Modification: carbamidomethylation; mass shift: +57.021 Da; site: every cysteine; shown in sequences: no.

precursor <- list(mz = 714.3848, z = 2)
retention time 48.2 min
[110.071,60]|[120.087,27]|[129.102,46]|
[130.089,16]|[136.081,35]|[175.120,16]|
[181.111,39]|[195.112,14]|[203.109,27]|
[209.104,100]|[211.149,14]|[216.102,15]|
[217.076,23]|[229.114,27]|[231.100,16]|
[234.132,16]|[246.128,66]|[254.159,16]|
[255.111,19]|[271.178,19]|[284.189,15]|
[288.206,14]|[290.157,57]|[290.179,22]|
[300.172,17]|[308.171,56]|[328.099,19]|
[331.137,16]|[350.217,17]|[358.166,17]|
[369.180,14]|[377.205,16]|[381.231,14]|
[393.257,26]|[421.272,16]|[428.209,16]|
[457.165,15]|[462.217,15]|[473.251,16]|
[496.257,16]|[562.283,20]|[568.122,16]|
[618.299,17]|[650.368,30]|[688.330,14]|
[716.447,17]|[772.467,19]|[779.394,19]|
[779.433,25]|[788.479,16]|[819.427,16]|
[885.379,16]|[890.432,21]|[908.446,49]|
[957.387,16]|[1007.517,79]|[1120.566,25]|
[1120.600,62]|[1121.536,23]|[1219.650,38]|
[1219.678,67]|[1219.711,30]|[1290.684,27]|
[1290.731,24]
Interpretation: HAVLVEEFSQIR
How sure: 0.99
Modifications: none | Molecular formula: C64H102N18O19 | Monoisotopic mass: 1426.7569 Da | Matched intensity: 43% | Bond coverage: 9 of 11 | Taxon: Mus musculus | Neutral mass: 1426.755 Da | Order not fixed by the main ion series: F8-Q10
Peak identities:
- 175.120: y1+
- 288.206: y2+
- 650.368: y5+
- 779.394: y6+
- 908.446: y7+
- 1007.517: y8+
- 1120.600: y9+
- 1219.678: y10+
- 1290.684: y11+
- 209.104: b2+
- 308.171: b3+
- 271.178: y2-NH3+
- 890.432: y7-H2O+
- 290.157: b3-H2O+
- 562.283: b10-NH3++
- 181.111: a2+
- 110.071: imm H

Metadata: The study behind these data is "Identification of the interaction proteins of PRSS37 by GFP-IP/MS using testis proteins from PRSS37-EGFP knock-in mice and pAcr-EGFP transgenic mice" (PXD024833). The material is from Mus musculus. The sample: material: testis; genotype: pAcr-EGFP transgenic; extract: anti-GFP immunoprecipitation. The digest was prepared with trypsin. The mass spectrometer used for acquisition was TripleTOF 5600.